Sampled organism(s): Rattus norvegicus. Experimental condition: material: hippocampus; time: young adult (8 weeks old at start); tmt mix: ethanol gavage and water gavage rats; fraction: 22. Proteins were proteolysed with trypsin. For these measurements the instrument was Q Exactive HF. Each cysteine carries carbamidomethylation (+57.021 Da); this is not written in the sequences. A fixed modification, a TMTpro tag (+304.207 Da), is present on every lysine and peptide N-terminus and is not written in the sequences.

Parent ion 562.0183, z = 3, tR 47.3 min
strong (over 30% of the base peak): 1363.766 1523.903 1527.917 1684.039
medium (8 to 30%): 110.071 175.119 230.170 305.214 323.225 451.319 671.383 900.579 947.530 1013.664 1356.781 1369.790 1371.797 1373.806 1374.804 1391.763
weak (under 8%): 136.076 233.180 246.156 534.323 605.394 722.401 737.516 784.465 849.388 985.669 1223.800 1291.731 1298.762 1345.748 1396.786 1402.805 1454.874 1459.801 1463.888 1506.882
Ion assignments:
136.076  Y immonium
175.119  y1
246.156  y2
305.214  whole tag
671.383  y6
737.516  b1
784.465  y7
900.579  b2
947.530  y8
985.669  a3
1013.664  b3
1223.800  b5
1684.039  prec
Match: KYLPLSQAR
Match confidence: firm
Modifications: only the fixed ones | Molecular formula: C65[13C]14H132N16[15N]4O19 | Monoisotopic mass: 1683.0329 Da | Error: +0.1 ppm | Bonds covered: 6 of 8 | From protein: Methionine synthase (Mtr, Q9Z2Q4) | Location: 916-924 | Species: Rattus norvegicus | Stretches of unproven order: P4-L5, S6-Q7